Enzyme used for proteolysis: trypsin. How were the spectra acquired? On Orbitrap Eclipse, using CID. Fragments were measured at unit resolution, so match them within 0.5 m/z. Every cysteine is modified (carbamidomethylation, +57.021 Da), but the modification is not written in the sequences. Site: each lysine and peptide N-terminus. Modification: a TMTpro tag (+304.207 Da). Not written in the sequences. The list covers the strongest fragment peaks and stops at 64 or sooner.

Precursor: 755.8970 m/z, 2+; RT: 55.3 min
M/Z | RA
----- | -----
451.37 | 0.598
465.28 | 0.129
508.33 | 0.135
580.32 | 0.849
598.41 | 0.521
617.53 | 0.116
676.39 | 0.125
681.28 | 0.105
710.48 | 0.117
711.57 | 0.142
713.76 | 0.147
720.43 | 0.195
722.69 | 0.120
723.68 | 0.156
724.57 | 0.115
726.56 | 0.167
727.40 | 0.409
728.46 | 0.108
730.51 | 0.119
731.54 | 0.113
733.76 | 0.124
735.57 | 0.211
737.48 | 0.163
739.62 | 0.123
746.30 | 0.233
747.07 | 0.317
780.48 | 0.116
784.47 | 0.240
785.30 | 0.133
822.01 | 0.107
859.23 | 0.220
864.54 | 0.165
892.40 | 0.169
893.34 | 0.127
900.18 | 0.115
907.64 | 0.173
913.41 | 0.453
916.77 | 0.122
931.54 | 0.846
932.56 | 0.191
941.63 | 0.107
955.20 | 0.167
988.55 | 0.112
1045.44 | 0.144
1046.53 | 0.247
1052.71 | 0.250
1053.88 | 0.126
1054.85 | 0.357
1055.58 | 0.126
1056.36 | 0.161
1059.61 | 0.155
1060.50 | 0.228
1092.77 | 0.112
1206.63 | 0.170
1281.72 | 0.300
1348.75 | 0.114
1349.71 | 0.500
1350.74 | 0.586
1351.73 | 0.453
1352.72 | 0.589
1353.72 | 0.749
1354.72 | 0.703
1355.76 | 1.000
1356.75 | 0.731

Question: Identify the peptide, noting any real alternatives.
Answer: CDFGEFK
Confidence: firm, 99%

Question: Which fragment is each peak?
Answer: y1+ at 451.37; b1+ at 465.28; b2+ at 580.32; y2+ at 598.41; b3+ or y3+ at 727.40; precursor-H2O++ at 747.07; y4+ at 784.47; y4+ M+1 at 785.30; b5+ at 913.41; y5+ at 931.54; y5+ M+1 at 932.56; y6+ at 1046.53; b6+ at 1060.50

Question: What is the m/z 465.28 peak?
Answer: At m/z 465.28 the ion is b1+, which denotes the first residue (C), charge 1+.

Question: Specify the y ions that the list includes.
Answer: y1, y2, y4, y5 and y6.